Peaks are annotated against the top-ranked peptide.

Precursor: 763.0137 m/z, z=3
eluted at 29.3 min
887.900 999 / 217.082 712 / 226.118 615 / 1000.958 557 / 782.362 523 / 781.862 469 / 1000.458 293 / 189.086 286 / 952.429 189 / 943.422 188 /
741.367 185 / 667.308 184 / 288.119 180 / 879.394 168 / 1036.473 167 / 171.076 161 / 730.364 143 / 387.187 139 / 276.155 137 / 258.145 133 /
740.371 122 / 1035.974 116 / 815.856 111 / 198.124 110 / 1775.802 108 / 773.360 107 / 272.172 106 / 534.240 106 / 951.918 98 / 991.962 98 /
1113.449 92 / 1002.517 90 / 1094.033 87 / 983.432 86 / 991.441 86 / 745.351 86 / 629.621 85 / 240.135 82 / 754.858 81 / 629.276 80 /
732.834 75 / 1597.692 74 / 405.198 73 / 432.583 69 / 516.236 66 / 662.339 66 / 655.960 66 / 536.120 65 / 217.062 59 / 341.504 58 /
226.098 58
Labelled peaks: y(2) +EK (276.16) | y(3) +E (405.20) | y(4) +E (534.24) | y(5) +K (662.34) | y(12)²⁺ (781.86) | y(14)²⁺ +PD (887.90) | y(16)²⁺ +PQ (1000.46) | y(16)³⁺ (667.31) | y(17)²⁺ +A (1035.97) | b(2) +TD (217.08) | b(3) +A (288.12) | y(2)-H2O (258.15) | y(3)-H2O (387.19) | y(6)-H2O (773.36) | y(14)-NH3²⁺ (879.39) | y(15)-NH3²⁺ (943.42) | a(2) (189.09) | int(PQ-CO) (198.12) | int(PQ) (226.12) | y(12)²⁺ 13C (782.36) | y(16)²⁺ 13C (1000.96) | y(17)²⁺ 13C (1036.47)
Potential peptides:
* TDAPQPDVREEEEEKEEEK (confidence 99%)
Molecular formula: C93H147N25O42 | Monoisotopic mass: 2286.0135 Da | Explained intensity: 70% | Bond coverage: 8 of 18 | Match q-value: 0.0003 | Protein: Calnexin (CANX, A0A6J2E5B5) | Position in protein: 518-536 | Neutral mass: 2286.019 Da | Residues whose order the peaks leave open: T1-D2, P4-Q5, P6-D7, V8-E14, E18-K19

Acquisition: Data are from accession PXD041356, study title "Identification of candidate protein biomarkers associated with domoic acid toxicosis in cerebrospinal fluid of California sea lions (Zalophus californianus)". organism=Zalophus californianus. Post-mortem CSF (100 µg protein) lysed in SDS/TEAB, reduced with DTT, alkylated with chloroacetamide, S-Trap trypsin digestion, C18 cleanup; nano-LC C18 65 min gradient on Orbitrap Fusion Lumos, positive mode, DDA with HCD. Sample conditions: material: cerebrospinal fluid; setting: stranded animals in rehabilitation, collected post-mortem. Proteolytic enzyme: trypsin. Data were collected on Orbitrap Fusion Lumos.